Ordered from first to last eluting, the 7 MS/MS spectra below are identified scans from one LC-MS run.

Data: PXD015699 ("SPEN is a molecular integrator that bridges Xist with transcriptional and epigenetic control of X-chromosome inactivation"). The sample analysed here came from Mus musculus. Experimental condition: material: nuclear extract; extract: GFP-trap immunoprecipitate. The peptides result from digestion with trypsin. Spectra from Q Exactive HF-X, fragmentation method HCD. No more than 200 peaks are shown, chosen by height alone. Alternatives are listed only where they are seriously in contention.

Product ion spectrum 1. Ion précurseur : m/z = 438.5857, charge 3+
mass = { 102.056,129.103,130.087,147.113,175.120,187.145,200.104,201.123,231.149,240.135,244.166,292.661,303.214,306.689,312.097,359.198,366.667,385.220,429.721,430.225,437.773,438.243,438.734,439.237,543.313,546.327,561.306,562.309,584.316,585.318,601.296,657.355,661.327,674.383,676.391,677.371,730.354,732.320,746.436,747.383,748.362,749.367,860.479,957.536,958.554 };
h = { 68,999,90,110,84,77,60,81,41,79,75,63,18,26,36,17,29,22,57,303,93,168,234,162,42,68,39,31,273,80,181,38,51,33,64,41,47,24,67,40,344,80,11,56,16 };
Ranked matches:
1. VEKPSVQSSKPK - almost certain
PTMs: none | Molecular formula: C57H100N16O19 | Precursor error: +0.2 ppm | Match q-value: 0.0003
Marked peaks: 147.113 y1; 244.166 y2; 546.327 y5; 674.383 y6; 860.479 y8; 957.536 y9; 543.313 y10(2+); 584.316 b11(2+); 129.103 y1-H2O; 130.087 y1-NH3; 657.355 y6-NH3; 201.123 a2; 102.056 E immonium

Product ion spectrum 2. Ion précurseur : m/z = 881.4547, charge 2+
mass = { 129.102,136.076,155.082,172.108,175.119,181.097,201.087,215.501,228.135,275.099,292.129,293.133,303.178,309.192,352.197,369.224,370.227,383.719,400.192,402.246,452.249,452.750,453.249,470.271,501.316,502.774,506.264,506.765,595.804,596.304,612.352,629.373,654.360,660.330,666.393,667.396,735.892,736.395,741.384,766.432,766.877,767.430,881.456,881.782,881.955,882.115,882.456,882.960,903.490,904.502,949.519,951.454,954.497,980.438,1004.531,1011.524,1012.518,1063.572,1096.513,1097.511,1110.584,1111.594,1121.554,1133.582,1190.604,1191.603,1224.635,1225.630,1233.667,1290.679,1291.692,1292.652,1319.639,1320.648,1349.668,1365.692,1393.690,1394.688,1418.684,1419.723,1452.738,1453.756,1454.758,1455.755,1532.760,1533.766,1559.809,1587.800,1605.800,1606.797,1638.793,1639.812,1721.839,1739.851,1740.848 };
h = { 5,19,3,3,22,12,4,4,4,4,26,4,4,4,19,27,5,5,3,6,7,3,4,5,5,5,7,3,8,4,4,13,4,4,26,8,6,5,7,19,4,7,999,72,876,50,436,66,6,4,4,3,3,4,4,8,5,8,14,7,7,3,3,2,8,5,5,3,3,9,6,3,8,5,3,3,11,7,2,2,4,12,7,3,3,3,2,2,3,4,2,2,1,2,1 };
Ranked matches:
1. YQYGGLNSGRPVTPPR - highly likely
PTMs: none | Molecular formula: C78H120N24O23 | Precursor error: -0.5 ppm | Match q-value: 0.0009
Marked peaks: 175.119 y1; 369.224 y3; 470.271 y4; 666.393 y6; 654.360 y13(2+); 735.892 y14(2+); 292.129 b2; 1096.513 b10; 1292.652 b12; 1393.690 b13; 1587.800 b15; 352.197 y3-NH3; 949.519 y9-NH3; 1063.572 y10-NH3; 1233.667 y12-NH3; 1290.679 y13-NH3; 1453.756 y14-NH3; 275.099 b2-NH3; 1365.692 a13; 881.456 prec(2+); 228.135 LN internal; 136.076 Y immonium; 293.133 b2 iso1; 370.227 y3 iso1; 667.396 y6 iso1; 736.395 y14(2+) iso1; 881.955 prec(2+) iso1; 882.456 prec(2+) iso2; 882.960 prec(2+) iso3; 1097.511 b10 iso1; 1291.692 y13-NH3 iso1; 1394.688 b13 iso1; 1454.758 y14-NH3 iso1; 1455.755 y14-NH3 iso2
Likely also present: AGDRLVEVNGVNVEGETHHQVVQR, 3+, precursor 881.45. Ions: 303.178 y2; 400.192 b4; 402.246 y3; 501.316 y4; 629.373 y5; 741.384 b7; 766.432 y6; 903.490 y7; 954.497 b9; 1004.531 y8; 1011.524 b10; 1110.584 b11; 1133.582 y9; 1190.604 y10; 1224.635 b12; 1319.639 y11; 1452.738 b14; 1532.760 y13; 1739.851 b17

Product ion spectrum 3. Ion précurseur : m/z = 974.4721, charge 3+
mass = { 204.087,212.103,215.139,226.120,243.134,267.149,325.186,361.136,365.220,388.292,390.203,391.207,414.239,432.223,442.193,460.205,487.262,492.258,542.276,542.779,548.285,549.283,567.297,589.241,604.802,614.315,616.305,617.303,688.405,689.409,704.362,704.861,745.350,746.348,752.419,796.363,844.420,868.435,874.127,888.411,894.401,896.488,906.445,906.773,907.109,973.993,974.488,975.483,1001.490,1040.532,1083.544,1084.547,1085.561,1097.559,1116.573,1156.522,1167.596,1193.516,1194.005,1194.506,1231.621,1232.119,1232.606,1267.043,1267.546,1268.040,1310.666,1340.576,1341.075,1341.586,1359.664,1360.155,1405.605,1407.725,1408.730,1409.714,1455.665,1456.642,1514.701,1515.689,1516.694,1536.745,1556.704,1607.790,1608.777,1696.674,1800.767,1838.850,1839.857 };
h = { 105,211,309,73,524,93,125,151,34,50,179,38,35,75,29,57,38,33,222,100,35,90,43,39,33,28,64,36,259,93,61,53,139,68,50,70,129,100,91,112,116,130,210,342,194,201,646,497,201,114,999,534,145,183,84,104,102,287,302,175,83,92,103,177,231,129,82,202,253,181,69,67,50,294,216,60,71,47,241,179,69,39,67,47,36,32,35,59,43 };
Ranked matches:
1. SSADVETGDNPLKAEPNLPAAVEEQSPR - highly likely
PTMs: none | Molecular formula: C122H197N35O48 | Precursor error: -3.6 ppm | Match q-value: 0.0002
Marked peaks: 487.262 y4; 616.305 y5; 745.350 y6; 844.420 y7; 1083.544 y10; 542.276 y10(2+); 1310.666 y12; 1407.725 y13; 704.362 y13(2+); 1536.745 y14; 1607.790 y15; 1116.573 y21(2+); 1231.621 y23(2+); 361.136 b4; 460.205 b5; 589.241 b6; 1514.701 b15; 1838.850 b18; 442.193 b5-H2O; 325.186 NPL internal; 542.779 y10(2+) iso1; 617.303 y5 iso1; 704.861 y13(2+) iso1; 746.348 y6 iso1; 1084.547 y10 iso1; 1232.119 y23(2+) iso1; 1408.730 y13 iso1; 1839.857 b18 iso1
Likely also present: LEFFGFEDHDETGGDEGGSGSSNYKIK, 3+, precursor 974.76. Ions: 243.134 b2; 388.292 y3; 390.203 b3; 896.488 y8; 1040.532 y10; 1097.559 y11; 1455.665 y15; 1696.674 b15

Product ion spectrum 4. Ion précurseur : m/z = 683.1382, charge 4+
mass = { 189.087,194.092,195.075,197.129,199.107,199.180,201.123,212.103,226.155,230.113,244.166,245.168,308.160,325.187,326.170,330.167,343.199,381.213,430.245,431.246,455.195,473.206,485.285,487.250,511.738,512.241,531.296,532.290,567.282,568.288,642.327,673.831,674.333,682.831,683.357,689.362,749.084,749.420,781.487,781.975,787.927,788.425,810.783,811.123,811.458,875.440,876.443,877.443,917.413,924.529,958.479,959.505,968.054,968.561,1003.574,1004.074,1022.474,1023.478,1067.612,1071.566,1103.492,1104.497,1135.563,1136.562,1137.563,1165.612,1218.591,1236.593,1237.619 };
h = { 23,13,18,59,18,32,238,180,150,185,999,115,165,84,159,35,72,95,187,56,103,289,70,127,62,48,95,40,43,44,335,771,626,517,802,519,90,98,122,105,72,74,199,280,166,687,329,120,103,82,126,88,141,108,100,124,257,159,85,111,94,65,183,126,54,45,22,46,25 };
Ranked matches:
1. LSVPAQQASGQTPPRVISALLKGPEGK - highly likely
PTMs: none | Molecular formula: C120H205N35O37 | Precursor error: +0.0 ppm | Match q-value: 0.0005
Marked peaks: 487.250 y5; 781.487 y15(2+); 924.529 y18(2+); 968.054 y19(2+); 1003.574 y20(2+); 1067.612 y21(2+); 810.783 y24(3+); 201.123 b2; 811.123 y24(3+) iso1; 811.458 y24(3+) iso2; 968.561 y19(2+) iso1; 1004.074 y20(2+) iso1

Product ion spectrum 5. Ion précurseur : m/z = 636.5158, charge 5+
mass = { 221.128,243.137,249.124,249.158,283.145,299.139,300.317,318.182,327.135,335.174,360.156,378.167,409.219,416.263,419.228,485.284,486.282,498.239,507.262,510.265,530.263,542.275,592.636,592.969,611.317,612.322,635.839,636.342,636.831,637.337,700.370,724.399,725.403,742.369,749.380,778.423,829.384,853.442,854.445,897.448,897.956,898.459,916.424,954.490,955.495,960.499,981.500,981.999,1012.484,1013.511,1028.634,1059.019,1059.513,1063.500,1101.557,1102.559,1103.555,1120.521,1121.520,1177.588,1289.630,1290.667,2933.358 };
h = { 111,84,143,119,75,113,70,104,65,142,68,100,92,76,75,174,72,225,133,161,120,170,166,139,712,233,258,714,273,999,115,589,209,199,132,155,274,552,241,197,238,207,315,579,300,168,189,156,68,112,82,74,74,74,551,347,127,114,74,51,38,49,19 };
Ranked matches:
1. LRTIYNHDFKPSYGTPAPGFSSMLYGMK - highly likely
PTMs: none | Molecular formula: C146H216N36O40S2 | Precursor error: +0.3 ppm | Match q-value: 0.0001
Marked peaks: 335.174 y3; 498.239 y4; 611.317 y5; 742.369 y6; 829.384 y7; 916.424 y8; 1063.500 y9; 1120.521 y10; 1013.511 b8; 507.262 b8(2+); 897.448 b15(2+); 981.500 b17(2+); 612.322 y5 iso1; 897.956 b15(2+) iso1; 898.459 b15(2+) iso2; 981.999 b17(2+) iso1; 1121.520 y10 iso1
Likely also present: AVFTEITTFSR, 2+, precursor 636.34. Ions: 318.182 b3; 409.219 y3; 419.228 b4; 510.265 y4; 724.399 y6; 853.442 y7; 954.490 y8; 1101.557 y9

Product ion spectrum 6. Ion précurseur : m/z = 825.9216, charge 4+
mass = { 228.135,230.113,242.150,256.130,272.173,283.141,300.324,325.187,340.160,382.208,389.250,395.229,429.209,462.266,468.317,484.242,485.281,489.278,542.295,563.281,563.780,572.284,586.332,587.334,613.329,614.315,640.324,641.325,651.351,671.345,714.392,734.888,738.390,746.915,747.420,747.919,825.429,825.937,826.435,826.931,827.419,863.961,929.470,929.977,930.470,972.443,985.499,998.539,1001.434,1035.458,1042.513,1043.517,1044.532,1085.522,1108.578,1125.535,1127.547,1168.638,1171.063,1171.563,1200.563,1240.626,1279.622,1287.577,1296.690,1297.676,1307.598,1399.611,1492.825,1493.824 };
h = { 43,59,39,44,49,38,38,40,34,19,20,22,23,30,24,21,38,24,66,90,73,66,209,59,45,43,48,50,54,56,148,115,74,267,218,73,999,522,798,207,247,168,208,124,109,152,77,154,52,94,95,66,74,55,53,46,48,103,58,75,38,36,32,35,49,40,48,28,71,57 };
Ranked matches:
1. TPVTNQSSNLTATQMSFPVQGIHTVAQTVSR - highly likely
PTMs: none | Molecular formula: C140H230N42O48S | Precursor error: +0.1 ppm | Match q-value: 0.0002
Marked peaks: 462.266 y4; 998.539 y9; 1168.638 y11; 1296.690 y12; 1492.825 y14; 746.915 y14(2+); 863.961 y16(2+); 929.470 y17(2+); 641.325 b6; 1042.513 b10; 738.390 y14-NH3(2+); 1125.535 b11-H2O; 613.329 a6; 325.187 PVQ internal; 382.208 PVQG internal; 747.420 y14(2+) iso1; 747.919 y14(2+) iso2; 929.977 y17(2+) iso1; 930.470 y17(2+) iso2; 1043.517 b10 iso1; 1493.824 y14 iso1

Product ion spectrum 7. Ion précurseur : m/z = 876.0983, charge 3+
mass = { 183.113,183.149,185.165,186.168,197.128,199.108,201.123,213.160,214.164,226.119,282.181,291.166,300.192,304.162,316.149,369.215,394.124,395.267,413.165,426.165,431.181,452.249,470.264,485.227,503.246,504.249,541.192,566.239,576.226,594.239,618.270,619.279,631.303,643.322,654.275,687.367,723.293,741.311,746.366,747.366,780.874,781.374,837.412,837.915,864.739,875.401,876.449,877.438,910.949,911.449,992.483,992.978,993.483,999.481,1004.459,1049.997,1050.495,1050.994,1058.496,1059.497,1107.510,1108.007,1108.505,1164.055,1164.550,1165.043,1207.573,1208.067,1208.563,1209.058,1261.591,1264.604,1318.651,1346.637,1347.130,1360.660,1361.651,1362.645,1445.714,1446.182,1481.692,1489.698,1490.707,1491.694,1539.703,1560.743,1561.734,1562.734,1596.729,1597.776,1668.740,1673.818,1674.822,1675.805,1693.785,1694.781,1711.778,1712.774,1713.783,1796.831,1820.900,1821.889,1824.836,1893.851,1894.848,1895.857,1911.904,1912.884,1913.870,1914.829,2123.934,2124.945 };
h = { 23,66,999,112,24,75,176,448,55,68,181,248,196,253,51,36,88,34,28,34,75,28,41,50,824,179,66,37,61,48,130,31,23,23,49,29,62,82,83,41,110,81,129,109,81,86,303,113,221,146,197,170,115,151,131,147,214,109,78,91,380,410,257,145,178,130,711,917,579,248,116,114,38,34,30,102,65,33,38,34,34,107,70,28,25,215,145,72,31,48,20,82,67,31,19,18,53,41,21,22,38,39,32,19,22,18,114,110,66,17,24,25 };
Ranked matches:
1. VLSLDDYFIAEVEKEEKDPDSGK - almost certain
PTMs: none | Molecular formula: C116H180N26O43 | Precursor error: +1.3 ppm | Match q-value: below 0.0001
Marked peaks: 291.166 y3; 503.246 y5; 618.270 y6; 746.366 y7; 1004.459 y9; 1261.591 y11; 631.303 y11(2+); 1360.660 y12; 1489.698 y13; 1560.743 y14; 780.874 y14(2+); 1673.818 y15; 837.412 y15(2+); 1820.900 y16; 910.949 y16(2+); 992.483 y17(2+); 1049.997 y18(2+); 1107.510 y19(2+); 1164.055 y20(2+); 1207.573 y21(2+); 213.160 b2; 300.192 b3; 643.322 b6; 282.181 b3-H2O; 395.267 b4-H2O; 185.165 a2; 183.113 LS-H2O internal; 201.123 LS internal; 316.149 SLD internal; 394.124 DDY internal; 426.165 DYF internal; 431.181 SLDD internal; 541.192 DDYF internal; 186.168 a2 iso1; 214.164 b2 iso1; 504.249 y5 iso1; 619.279 y6 iso1; 747.366 y7 iso1; 781.374 y14(2+) iso1; 837.915 y15(2+) iso1; 911.449 y16(2+) iso1; 992.978 y17(2+) iso1; 993.483 y17(2+) iso2; 1050.495 y18(2+) iso1; 1050.994 y18(2+) iso2; 1108.007 y19(2+) iso1; 1108.505 y19(2+) iso2; 1164.550 y20(2+) iso1; 1165.043 y20(2+) iso2; 1208.067 y21(2+) iso1; 1208.563 y21(2+) iso2; 1209.058 y21(2+) iso3; 1490.707 y13 iso1; 1561.734 y14 iso1; 1562.734 y14 iso2; 1674.822 y15 iso1; 1821.889 y16 iso1